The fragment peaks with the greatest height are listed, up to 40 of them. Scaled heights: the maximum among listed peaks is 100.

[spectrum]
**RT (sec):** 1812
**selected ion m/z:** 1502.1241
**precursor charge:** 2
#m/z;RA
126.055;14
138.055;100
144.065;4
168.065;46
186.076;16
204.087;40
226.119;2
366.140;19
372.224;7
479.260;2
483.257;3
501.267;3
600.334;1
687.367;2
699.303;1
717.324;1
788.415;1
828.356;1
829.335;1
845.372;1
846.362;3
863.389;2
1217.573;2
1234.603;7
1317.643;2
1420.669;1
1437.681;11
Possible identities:
#1 FANNTSVEPQK carrying about 1769 Da of N-glycan of unsettled composition: 90%
Neutral mass: 3002.234 Da
Interpreted peaks:
y(3)	372.224
y(4)	501.267
y(5)	600.334
y(6)	687.367
y(7)	788.415
b(8)	863.389
y(4)-H2O	483.257
b(7)-NH3	717.324
b(8)-H2O	845.372
b(8)-NH3	846.362
oxonium HexNAc fragment	138.055
oxonium HexNAc fragment	144.065
oxonium HexNAc-2H2O	168.065
oxonium HexNAc-H2O	186.076
oxonium HexNAc	204.087
oxonium HexHexNAc	366.140
Y0	1234.603
Y1	1437.681
int(PQ)	226.119

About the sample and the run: Sample: Mus musculus. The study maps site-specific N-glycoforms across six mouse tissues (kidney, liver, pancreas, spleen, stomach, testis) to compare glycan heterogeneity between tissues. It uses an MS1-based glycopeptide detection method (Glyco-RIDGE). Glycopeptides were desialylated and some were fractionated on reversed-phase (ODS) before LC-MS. Conditions of this sample: material: pancreas. The digestion used trypsin. Instrument used: LTQ Orbitrap Velos.